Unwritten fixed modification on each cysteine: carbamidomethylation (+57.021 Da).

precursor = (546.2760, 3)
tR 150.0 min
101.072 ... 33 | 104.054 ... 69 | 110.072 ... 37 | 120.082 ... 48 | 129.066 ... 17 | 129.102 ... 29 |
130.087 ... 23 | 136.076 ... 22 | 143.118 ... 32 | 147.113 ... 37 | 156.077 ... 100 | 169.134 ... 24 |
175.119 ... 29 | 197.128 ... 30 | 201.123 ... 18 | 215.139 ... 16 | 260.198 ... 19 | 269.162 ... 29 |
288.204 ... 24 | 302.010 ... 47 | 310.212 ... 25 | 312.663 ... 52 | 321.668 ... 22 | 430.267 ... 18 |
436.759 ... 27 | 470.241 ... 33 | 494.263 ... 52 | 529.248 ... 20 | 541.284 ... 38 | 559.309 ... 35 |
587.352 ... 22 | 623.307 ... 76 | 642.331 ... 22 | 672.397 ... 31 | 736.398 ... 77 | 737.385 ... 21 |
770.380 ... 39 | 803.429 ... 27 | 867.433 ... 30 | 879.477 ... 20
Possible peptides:
#1 PVICATQMLESM[+15.9949]IK (prob. 99%)
PTMs: oxidation on M12
Error: +1.7 ppm
Matched intensity: 56%
Cleavages seen: 11 of 13
Source protein: Pyruvate kinase PKM (PKM, P14618)
Fragment matches:
m/z 101.072: imm Q
m/z 104.054: imm M
m/z 129.102: y1-H2O
m/z 130.087: y1-NH3
m/z 147.113: y1
m/z 169.134: a2
m/z 197.128: b2
m/z 260.198: y2
m/z 310.212: b3
m/z 430.267: y4-CH4SO
m/z 470.241: b4
m/z 494.263: y4
m/z 541.284: b5
m/z 559.309: y5-CH4SO
m/z 623.307: y5
m/z 642.331: b6
m/z 672.397: y6-CH4SO
m/z 736.398: y6
m/z 770.380: b7
m/z 803.429: y7-CH4SO
m/z 867.433: y7

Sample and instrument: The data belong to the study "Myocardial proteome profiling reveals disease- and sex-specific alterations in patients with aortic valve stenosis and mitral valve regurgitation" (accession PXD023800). Sample organism: Homo sapiens. Recorded for this sample: run type: pooled QC; method: Q Exactive HF-X, label-free data-dependent acquisition, unfractionated. Proteolysis was carried out with trypsin. Fragmentation: HCD.